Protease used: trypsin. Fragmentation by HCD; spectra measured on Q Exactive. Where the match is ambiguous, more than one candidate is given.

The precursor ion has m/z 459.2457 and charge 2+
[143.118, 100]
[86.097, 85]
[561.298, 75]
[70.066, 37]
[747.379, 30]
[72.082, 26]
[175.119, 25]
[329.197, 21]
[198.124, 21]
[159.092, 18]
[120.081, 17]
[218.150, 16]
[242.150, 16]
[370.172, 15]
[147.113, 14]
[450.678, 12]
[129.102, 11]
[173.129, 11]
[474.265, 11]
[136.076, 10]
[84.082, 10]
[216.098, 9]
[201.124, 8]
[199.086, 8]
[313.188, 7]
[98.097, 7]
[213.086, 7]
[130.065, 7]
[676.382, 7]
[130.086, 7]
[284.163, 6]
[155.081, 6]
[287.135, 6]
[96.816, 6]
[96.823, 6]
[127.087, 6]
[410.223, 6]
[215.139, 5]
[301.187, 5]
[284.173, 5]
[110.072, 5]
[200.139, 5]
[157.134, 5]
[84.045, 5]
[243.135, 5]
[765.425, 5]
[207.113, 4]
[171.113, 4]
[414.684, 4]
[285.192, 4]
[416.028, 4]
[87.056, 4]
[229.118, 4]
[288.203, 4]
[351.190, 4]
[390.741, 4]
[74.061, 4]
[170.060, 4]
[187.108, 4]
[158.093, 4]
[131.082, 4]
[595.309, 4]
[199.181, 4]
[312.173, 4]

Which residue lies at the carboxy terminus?
R = arginine.

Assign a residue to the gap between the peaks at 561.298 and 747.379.
A difference of 186.081 is observed; it matches tryptophan (W), residue mass 186.079.

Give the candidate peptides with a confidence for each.
#1 (cam)-LWSGLER, fairly high

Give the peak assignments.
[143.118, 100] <a1>
[86.097, 85] <Imm-L/I>
[561.298, 75] <y5>
[70.066, 37] <?>
[747.379, 30] <y6>
[72.082, 26] <?>
[175.119, 25] <y1>
[329.197, 21] <a2>
[198.124, 21] <?>
[159.092, 18] <Imm-W>
[120.081, 17] <?>
[218.150, 16] <?>
[242.150, 16] <?>
[370.172, 15] <?>
[147.113, 14] <?>
[450.678, 12] <?>
[129.102, 11] <?>
[173.129, 11] <?>
[474.265, 11] <y4>
[136.076, 10] <?>
[84.082, 10] <?>
[216.098, 9] <?>
[201.124, 8] <?>
[199.086, 8] <?>
[313.188, 7] <?>
[98.097, 7] <?>
[213.086, 7] <?>
[130.065, 7] <?>
[676.382, 7] <?>
[130.086, 7] <?>
[284.163, 6] <?>
[155.081, 6] <?>
[287.135, 6] <y2-NH3>
[96.816, 6] <?>
[96.823, 6] <?>
[127.087, 6] <?>
[410.223, 6] <?>
[215.139, 5] <int. LE-CO>
[301.187, 5] <?>
[284.173, 5] <?>
[110.072, 5] <?>
[200.139, 5] <?>
[157.134, 5] <?>
[84.045, 5] <Imm-E-H2O>
[243.135, 5] <int. LE>
[765.425, 5] <?>
[207.113, 4] <?>
[171.113, 4] <b1>
[414.684, 4] <?>
[285.192, 4] <?>
[416.028, 4] <?>
[87.056, 4] <?>
[229.118, 4] <?>
[288.203, 4] <?>
[351.190, 4] <?>
[390.741, 4] <?>
[74.061, 4] <?>
[170.060, 4] <?>
[187.108, 4] <?>
[158.093, 4] <y1-NH3>
[131.082, 4] <?>
[595.309, 4] <?>
[199.181, 4] <?>
[312.173, 4] <?>

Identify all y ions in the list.
y1, y4, y5 and y6.